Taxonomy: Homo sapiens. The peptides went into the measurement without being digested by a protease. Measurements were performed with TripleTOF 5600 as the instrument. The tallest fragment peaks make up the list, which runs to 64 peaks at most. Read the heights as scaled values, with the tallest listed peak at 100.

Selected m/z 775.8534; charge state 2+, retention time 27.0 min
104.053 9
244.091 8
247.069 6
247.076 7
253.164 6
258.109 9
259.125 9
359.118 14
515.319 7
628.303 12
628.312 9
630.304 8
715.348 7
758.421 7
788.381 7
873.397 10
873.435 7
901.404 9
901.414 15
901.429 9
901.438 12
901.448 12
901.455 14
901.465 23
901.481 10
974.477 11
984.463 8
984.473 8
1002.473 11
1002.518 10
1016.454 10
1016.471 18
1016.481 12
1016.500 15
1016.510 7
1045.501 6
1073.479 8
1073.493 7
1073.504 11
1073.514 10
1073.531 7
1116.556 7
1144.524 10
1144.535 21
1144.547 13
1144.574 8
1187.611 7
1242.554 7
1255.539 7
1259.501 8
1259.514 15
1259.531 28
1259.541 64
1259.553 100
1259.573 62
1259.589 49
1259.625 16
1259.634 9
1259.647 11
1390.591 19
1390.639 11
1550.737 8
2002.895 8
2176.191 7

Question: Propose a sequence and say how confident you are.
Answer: NEDLRSWTAADMAA [almost certain]

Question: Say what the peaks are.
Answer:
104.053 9 M immonium
244.091 8 b2
247.069 6 none
247.076 7 none
253.164 6 none
258.109 9 internal AAD
259.125 9 none
359.118 14 b3
515.319 7 none
628.303 12 b5
628.312 9 none
630.304 8 b11++
715.348 7 b6
758.421 7 none
788.381 7 none
873.397 10 none
873.435 7 none
901.404 9 none
901.414 15 b7
901.429 9 none
901.438 12 none
901.448 12 none
901.455 14 none
901.465 23 none
901.481 10 none
974.477 11 a8
984.463 8 b8-H2O
984.473 8 none
1002.473 11 b8
1002.518 10 none
1016.454 10 none
1016.471 18 none
1016.481 12 none
1016.500 15 none
1016.510 7 none
1045.501 6 a9
1073.479 8 none
1073.493 7 none
1073.504 11 b9
1073.514 10 none
1073.531 7 none
1116.556 7 none
1144.524 10 none
1144.535 21 b10
1144.547 13 none
1144.574 8 none
1187.611 7 none
1242.554 7 b11-NH3
1255.539 7 none
1259.501 8 none
1259.514 15 none
1259.531 28 none
1259.541 64 none
1259.553 100 none
1259.573 62 b11
1259.589 49 none
1259.625 16 none
1259.634 9 none
1259.647 11 none
1390.591 19 b12
1390.639 11 none
1550.737 8 none
2002.895 8 none
2176.191 7 none

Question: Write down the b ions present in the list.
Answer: b2, b3, b5, b6, b7, b8, b9, b10, b11 and b12.

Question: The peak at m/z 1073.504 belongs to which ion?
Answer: m/z 1073.504 is labelled b9, which refers to the first 9 residues (NEDLRSWTA), charge 1+.

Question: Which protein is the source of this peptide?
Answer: HLA class I histocompatibility antigen, A alpha chain (HLA-A, P04439), residues 151 to 164 (shared; other genes: 1).